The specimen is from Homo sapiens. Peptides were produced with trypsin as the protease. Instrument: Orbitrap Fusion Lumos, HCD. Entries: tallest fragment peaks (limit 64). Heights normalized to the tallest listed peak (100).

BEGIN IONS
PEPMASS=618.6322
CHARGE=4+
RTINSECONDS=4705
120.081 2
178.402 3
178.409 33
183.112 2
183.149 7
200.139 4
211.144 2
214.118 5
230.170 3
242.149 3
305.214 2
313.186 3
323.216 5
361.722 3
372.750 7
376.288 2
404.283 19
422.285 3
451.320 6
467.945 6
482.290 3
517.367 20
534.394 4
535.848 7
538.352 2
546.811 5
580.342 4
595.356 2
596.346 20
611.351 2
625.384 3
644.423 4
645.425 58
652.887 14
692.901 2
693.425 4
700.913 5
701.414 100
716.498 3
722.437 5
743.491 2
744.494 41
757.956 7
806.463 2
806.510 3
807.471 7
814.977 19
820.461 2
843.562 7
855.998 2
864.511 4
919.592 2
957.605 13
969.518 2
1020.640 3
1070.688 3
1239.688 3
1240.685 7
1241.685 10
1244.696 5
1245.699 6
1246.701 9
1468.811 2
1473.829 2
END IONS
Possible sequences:
#1 [+304.2071]-VLQVVNLPLVERPVC[+57.0215]K[+304.2071]	70%
#2 [+304.2071]-VLQVVNLPIVERPVC[+57.0215]K[+304.2071]	30%
Precursor neutral mass: 2470.500 Da
Labelled peaks (first sequence): internal LP-CO = 183.149, internal LP = 211.144, internal VN = 214.118, internal LQ = 242.149, tag ion = 305.214, internal VVN = 313.186, a1 = 376.288, b1 = 404.283, y1 = 451.320, y9^3 = 467.945, y5^2 = 482.290, b2 = 517.367, y6^2 = 546.811, internal PLVER = 595.356, y7^2 = 596.346, y2 = 611.351, b3 = 645.425, y8^2 = 652.887, y9-NH3^2 = 692.901, y9^2 = 701.414, a4 = 716.498, b4 = 744.494, y10^2 = 757.956, y11-NH3^2 = 806.463, y4 = 807.471, y11^2 = 814.977, b5 = 843.562, y12-NH3^2 = 855.998, y12^2 = 864.511, b6 = 957.605, b7 = 1070.688